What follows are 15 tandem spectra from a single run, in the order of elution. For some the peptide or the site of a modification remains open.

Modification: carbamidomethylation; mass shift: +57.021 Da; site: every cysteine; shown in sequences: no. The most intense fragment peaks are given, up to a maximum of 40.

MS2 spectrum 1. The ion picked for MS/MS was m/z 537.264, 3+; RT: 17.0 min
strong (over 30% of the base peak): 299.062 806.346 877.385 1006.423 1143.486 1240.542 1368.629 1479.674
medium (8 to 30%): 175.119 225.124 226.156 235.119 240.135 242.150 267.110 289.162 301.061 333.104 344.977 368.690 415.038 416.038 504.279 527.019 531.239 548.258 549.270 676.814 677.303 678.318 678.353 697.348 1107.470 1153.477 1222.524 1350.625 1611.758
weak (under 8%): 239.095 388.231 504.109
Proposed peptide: LQKPHEAEECVNR (0.99)
Matched intensity: 68%
Bond coverage: 11 of 12
Explained peaks: y1 = 175.119 | b2-NH3 = 225.124 | int(KP) = 226.156 | int(PH) = 235.119 | b2 = 242.150 | int(HE) = 267.110 | y2 = 289.162 | y3 = 388.231 | y4-NH3 = 531.239 | y4 = 548.258 | y5 = 677.303 | y6 = 806.346 | y7 = 877.385 | y8 = 1006.423 | y9 = 1143.486 | y10-H2O = 1222.524 | y10 = 1240.542 | y11-H2O = 1350.625 | y11 = 1368.629 | y12-NH3 = 1479.674

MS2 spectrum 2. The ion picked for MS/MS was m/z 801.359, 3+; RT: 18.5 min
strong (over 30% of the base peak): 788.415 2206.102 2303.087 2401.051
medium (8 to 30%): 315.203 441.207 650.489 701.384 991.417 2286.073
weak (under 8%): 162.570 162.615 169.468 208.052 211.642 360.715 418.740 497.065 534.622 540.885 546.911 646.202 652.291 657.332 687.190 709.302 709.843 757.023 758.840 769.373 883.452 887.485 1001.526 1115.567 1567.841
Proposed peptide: KGEGS[Phospho]PTKGS[Phospho]PTNNVSPTSTPAK (0.75) / KGEGS[Phospho]PT[Phospho]KGSPTNNVSPTSTPAK (0.15)
Explained peaks for the first candidate: y3 = 315.203 | b5-H3PO4 = 441.207 | b13-H3PO4 2+ = 652.291 | y13 2+ = 657.332 | y7 = 701.384 | b15-H3PO4 2+ = 758.840 | y8 = 788.415 | y18-H3PO4 2+ = 883.452 | y9 = 887.485 | b10-H3PO4 = 991.417 | y10 = 1001.526 | y11 = 1115.567

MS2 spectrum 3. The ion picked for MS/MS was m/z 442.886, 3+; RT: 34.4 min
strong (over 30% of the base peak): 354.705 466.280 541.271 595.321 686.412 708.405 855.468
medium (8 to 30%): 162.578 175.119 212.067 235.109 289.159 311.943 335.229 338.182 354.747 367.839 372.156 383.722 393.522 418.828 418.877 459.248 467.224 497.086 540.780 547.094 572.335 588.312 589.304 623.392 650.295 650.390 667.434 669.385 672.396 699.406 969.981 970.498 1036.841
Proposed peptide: NNQDFLEYRK (0.99)
Matched intensity: 49%
Bond coverage: 5 of 9
Explained peaks: b2-NH3 = 212.067 | y4-H2O 2+ = 289.159 | y5 2+ = 354.705 | y3 = 466.280 | y8-H2O 2+ = 540.780 | y8-NH3 2+ = 541.271 | y4 = 595.321 | y5 = 708.405 | y6 = 855.468 | y7 = 970.498

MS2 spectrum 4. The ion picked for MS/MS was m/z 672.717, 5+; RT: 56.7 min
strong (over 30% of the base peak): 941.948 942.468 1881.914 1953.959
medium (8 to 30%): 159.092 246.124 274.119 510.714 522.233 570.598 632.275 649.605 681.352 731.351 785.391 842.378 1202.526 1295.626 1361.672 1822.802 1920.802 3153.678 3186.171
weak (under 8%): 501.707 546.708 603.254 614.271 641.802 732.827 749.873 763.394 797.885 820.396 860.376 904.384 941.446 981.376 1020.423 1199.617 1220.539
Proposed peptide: EHEHVVECISWAPESAHPTISEATGSENKK (0.90)
Matched intensity: 48%
Bond coverage: 11 of 29
Explained peaks: W immonium = 159.092 | int(CI) = 274.119 | b8-H2O 2+ = 501.707 | b8 2+ = 510.714 | int(PESAH) = 522.233 | b5-H2O = 614.271 | b5 = 632.275 | y13 2+ = 681.352 | b6 = 731.351 | y14 2+ = 749.873 | y7 = 763.394 | y15 2+ = 785.391 | y16-NH3 2+ = 820.396 | b7-H2O = 842.378 | b7 = 860.376 | y18 2+ = 941.948 | b8 = 1020.423 | b10-H2O = 1202.526 | b10 = 1220.539 | y13 = 1361.672 | y19 = 1953.959

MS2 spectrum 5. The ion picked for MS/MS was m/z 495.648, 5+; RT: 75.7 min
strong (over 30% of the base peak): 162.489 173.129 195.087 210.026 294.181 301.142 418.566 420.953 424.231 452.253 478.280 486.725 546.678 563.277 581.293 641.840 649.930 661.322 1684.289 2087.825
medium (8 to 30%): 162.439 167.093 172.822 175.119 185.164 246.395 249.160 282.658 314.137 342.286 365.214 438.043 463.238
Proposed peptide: GHHFLSITGDKFHSDTIESAFK (0.60)
Explained peaks: a2 = 167.093 | b2 = 195.087 | y2 = 294.181 | b3-H2O = 314.137 | y3 = 365.214 | y4 = 452.253 | y5-H2O = 563.277 | y5 = 581.293 | b6-H2O = 661.322

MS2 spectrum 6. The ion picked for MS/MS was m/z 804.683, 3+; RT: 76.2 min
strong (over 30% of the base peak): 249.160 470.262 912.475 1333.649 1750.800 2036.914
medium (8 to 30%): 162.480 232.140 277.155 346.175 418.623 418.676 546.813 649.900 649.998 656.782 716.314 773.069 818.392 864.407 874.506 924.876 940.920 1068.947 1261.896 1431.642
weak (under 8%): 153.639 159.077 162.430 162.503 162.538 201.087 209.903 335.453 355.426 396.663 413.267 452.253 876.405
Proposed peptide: LYSAESQSDPFSSGRYS[Phospho]PPEK (0.65) / LYSAESQSDPFSS[Phospho]GRYSPPEK (0.15) / LYSAESQSDPFS[Phospho]SGRYSPPEK (0.10)
Explained peaks for the first candidate: int(SA) = 159.077 | int(AE) = 201.087 | a2 = 249.160 | b2 = 277.155 | b3-H2O = 346.175 | y4-H2O = 452.253 | y4 = 470.262 | y12 2+ = 716.314 | y16 2+ = 924.876 | b19 2+ = 1068.947 | y12-H3PO4 = 1333.649 | y12 = 1431.642 | y16-H3PO4 = 1750.800

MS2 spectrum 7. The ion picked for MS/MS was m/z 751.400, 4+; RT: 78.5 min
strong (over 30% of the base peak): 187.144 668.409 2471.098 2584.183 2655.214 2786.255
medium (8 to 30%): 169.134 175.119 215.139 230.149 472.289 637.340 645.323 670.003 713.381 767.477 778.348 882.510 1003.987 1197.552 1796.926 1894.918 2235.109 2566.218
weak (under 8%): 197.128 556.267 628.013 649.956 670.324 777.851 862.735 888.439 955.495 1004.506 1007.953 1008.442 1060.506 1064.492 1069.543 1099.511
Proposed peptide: TKPQSSVPAS[Phospho]PQKGHAVNLLDVPVPVTR (0.45) / TKPQSS[Phospho]VPASPQKGHAVNLLDVPVPVTR (0.25) / TKPQS[Phospho]SVPASPQKGHAVNLLDVPVPVTR (0.15)
Explained peaks for the first candidate: y1 = 175.119 | b2 = 230.149 | y4 = 472.289 | y6 = 668.409 | b19 3+ = 670.003 | y7 = 767.477 | y8 = 882.510 | b19 2+ = 1004.506 | b18-H3PO4 = 1796.926 | b18 = 1894.918
Probably co-isolated: TLMALGSEALTKDDGHYHGDKDWFHR, 4+, precursor 750.86. Ions: b2 = 215.139 | y4 = 645.323 | y9 = 1197.552 | y21 = 2471.098 | y22 = 2584.183

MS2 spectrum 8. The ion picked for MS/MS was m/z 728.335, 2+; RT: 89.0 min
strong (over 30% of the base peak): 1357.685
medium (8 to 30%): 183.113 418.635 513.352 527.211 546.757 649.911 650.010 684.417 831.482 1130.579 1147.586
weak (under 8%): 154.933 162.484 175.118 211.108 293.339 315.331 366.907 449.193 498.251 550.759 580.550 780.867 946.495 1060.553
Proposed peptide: [Acetyl]-S[Phospho]VSNDFGNPLRK (0.98)
Matched intensity: 27%
Bond coverage: 5 of 11
Explained peaks: b2-H3PO4 = 211.108 | y4 = 513.352 | b5-H3PO4 = 527.211 | y6 = 684.417 | y7 = 831.482 | y9 = 1060.553 | y10 = 1147.586

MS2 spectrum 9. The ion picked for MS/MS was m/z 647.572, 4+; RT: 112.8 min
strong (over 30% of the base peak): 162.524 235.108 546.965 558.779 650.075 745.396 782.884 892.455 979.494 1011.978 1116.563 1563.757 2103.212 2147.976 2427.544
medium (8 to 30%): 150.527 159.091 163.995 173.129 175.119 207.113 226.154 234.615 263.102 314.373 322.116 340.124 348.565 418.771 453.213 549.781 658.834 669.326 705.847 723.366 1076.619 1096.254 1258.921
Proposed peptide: DSHIIKDFWETVHSFGQEQKR (0.90)
Matched intensity: 35%
Bond coverage: 9 of 20
Explained peaks: W immonium = 159.091 | y1 = 175.119 | b3-H2O = 322.116 | b3 = 340.124 | b4 = 453.213 | y9-H2O 2+ = 549.781 | y9 2+ = 558.779 | y11 2+ = 658.834 | y12 2+ = 723.366 | y6 = 745.396 | y7 = 892.455 | y8 = 979.494 | y9 = 1116.563

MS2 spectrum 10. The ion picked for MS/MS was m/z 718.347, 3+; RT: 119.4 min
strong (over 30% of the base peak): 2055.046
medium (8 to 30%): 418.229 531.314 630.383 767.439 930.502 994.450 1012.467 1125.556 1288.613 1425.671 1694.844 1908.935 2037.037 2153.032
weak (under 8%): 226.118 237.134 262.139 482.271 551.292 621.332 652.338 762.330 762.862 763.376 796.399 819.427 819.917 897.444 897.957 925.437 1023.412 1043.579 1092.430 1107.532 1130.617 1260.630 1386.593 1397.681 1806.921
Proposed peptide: [Gln->pyro-Glu]-QRTLS[Phospho]TSGESLYHVLGVDK (0.75) / [Gln->pyro-Glu]-QRTLSTS[Phospho]GESLYHVLGVDK (0.10) / [Gln->pyro-Glu]-QRTLST[Phospho]SGESLYHVLGVDK (0.10)
Explained peaks for the first candidate: int(HV) = 237.134 | y2 = 262.139 | y4 = 418.229 | b4 = 482.271 | y5 = 531.314 | b5-H3PO4 = 551.292 | y11-H2O 2+ = 621.332 | y6 = 630.383 | b6-H3PO4 = 652.338 | b13 2+ = 762.330 | y7 = 767.439 | b8-H3PO4 = 796.399 | b9-H3PO4 = 925.437 | y8 = 930.502 | b10-H3PO4 = 1012.467 | b9 = 1023.412 | y9 = 1043.579 | b10-H2O = 1092.430 | b11-H3PO4 = 1125.556 | y10 = 1130.617 | b12-H3PO4 = 1288.613 | b12 = 1386.593 | b13-H3PO4 = 1425.671 | b16-H3PO4 = 1694.844 | b18-H3PO4 = 1908.935 | prec = 2153.032

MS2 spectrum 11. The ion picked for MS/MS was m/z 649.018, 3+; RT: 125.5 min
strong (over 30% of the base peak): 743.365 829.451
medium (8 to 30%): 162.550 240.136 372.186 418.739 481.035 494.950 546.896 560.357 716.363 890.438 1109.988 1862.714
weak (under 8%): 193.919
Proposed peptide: DKFPEVIIIFPDQQQK (0.90)
Matched intensity: 60%
Bond coverage: 4 of 15
Explained peaks: y6 2+ = 372.186 | b6 = 716.363 | y6 = 743.365 | b7 = 829.451 | y7 = 890.438

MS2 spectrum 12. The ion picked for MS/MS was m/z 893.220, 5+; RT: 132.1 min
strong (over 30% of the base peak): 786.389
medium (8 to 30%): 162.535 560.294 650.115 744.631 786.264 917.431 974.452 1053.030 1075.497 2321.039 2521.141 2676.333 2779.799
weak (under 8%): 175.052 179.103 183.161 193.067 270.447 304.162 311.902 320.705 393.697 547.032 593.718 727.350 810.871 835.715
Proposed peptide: DKDKERPEISSPSDFEHTIHVGFDSVTGEFTGMPEQWAR (0.60)
Explained peaks: y6 2+ = 393.697 | y4 = 560.294 | y6 = 786.389 | y7 = 917.431 | y8 = 974.452 | y9 = 1075.497

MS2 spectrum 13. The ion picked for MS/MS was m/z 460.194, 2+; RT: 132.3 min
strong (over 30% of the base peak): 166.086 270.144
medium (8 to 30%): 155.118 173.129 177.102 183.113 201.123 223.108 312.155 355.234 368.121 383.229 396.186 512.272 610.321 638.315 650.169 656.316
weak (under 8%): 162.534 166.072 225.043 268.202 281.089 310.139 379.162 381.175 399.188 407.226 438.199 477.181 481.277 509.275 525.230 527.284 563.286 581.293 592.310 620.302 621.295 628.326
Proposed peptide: SLS[Phospho]VETGF (0.65) / S[Phospho]LSVETGF (0.30)
Explained peaks for the first candidate: y1 = 166.086 | a2 = 173.129 | b2-H2O = 183.113 | b2 = 201.123 | y2 = 223.108 | b3-H3PO4 = 270.144 | int(LS[Phospho]) = 281.089 | b3 = 368.121 | y6-H3PO4 = 621.295 | b7-H3PO4 = 656.316

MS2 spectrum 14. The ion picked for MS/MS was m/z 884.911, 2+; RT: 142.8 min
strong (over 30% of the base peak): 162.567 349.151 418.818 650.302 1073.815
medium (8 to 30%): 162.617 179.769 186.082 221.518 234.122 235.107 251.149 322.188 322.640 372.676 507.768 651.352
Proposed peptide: IHATLDQTLSELNS[Phospho]F (0.75) / IHATLDQTLS[Phospho]ELNSF (0.10) / IHATLDQT[Phospho]LSELNSF (0.05)
Explained peaks for the first candidate: y2-H3PO4 = 235.107 | b2 = 251.149 | b3 = 322.188 | y3-H3PO4 = 349.151 | b6 = 651.352

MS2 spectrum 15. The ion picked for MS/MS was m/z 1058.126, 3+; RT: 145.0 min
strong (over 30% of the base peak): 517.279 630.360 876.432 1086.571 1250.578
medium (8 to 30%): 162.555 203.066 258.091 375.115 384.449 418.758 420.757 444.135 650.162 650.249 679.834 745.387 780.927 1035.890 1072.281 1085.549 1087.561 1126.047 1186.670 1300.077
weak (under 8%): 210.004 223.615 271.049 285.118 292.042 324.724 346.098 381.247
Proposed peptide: SDGDSISYEYSSLKEEES[Phospho]PIMDLPCLK (0.70) / SDGDSISYEYSS[Phospho]LKEEESPIMDLPCLK (0.05) / SDGDSISYEYS[Phospho]SLKEEESPIMDLPCLK (0.05) / SDGDSIS[Phospho]YEYSSLKEEESPIMDLPCLK (0.05)
Explained peaks for the first candidate: b2 = 203.066 | int(PC) = 258.091 | b4 = 375.115 | b5-H2O = 444.135 | y4 = 517.279 | y5 = 630.360 | y6 = 745.387 | y7 = 876.432 | y9 = 1086.571 | y21-H3PO4 2+ = 1250.578

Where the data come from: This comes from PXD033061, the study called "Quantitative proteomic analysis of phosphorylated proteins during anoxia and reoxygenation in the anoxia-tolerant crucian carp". The sample is from Carassius carassius. The study asks how protein phosphorylation in the brain and liver of the anoxia-tolerant crucian carp changes during anoxia and reoxygenation. Fish were kept 5 days in normoxia, 5 days in anoxia, or 5 days in anoxia followed by 1 day of reoxygenation, and phosphopeptides were quantified label-free. This deposit holds only brain runs. The sample: material: brain; extract: phosphopeptides (TiO2 enrichment). The enzyme used for digestion was trypsin. The experiment used Q Exactive as its mass spectrometer.